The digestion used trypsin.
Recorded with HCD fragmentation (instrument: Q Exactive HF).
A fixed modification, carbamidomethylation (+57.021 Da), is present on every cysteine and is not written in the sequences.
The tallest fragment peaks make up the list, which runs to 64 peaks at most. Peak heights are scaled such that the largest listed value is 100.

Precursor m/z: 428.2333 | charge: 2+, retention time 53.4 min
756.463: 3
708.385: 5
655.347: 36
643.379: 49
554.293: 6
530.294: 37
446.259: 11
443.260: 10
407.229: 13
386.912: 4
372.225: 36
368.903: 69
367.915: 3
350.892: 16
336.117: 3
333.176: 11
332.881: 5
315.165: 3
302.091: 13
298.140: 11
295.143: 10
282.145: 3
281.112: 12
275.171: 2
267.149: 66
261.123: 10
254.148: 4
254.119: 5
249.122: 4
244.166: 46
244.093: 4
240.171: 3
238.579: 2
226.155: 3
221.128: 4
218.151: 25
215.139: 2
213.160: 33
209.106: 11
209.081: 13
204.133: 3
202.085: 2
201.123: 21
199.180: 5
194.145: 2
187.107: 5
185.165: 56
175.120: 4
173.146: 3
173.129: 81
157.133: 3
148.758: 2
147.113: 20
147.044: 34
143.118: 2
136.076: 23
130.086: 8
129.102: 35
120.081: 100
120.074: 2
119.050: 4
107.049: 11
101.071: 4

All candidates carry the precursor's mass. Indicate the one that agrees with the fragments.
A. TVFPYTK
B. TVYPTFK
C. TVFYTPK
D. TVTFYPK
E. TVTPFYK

Answer: D

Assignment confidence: 0.99
Interpreted peaks:
120.081 → immonium F
129.102 → y(1)-H2O
130.086 → y(1)-NH3
136.076 → immonium Y
147.113 → y(1)
173.129 → a(2)
201.123 → b(2)
226.155 → y(2)-H2O
244.166 → y(2)
407.229 → y(3)
554.293 → y(4)
655.347 → y(5)
Probably mixed in: VLISAPAGK, 2+, precursor 428.27. Ions: y(2) 204.133, b(2) 213.160, y(3) 275.171, y(4) 372.225, y(5) 443.260, y(6) 530.294, y(7) 643.379, y(8) 756.463